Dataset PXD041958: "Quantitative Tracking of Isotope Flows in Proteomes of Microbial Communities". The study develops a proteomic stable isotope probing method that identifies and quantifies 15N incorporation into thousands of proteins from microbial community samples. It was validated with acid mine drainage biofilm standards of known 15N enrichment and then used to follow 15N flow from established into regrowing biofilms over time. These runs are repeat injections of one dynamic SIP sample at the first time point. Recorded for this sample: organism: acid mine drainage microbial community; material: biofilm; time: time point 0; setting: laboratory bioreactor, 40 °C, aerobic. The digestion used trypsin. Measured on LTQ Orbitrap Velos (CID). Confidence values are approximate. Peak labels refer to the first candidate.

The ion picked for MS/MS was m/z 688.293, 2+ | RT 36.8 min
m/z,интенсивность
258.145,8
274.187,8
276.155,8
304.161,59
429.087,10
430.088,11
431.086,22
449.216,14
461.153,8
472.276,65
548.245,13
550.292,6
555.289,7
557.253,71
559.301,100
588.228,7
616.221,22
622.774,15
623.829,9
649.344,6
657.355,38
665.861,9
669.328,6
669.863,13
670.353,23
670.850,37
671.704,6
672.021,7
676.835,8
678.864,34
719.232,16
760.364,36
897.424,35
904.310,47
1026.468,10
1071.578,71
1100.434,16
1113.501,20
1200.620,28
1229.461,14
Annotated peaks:
276.155: y2 +EK
472.276: y4 +PV
657.355: y6 +GQ
760.364: y7 +C
897.424: y8 +H
449.216: y8²⁺
1026.468: y9 +E
1113.501: y10 +S
557.253: y10²⁺
622.774: y11²⁺ +M
616.221: b5
719.232: b6 +C
904.310: b8 +GQ
1100.434: b10 +PV
258.145: y2-H2O
548.245: y10-H2O²⁺
461.153: b4-H2O
588.228: a5
Leading candidate: MMSEHCGQPVEK, confident
Modifications: none
Elemental formula: C55H90N16O19S3
Theoretical neutral mass: 1374.5730 Da
Share of listed intensity explained: 48%
Precursor neutral mass: 1374.571 Da
Residues whose order the peaks leave open: G7-Q8, P9-V10, E11-K12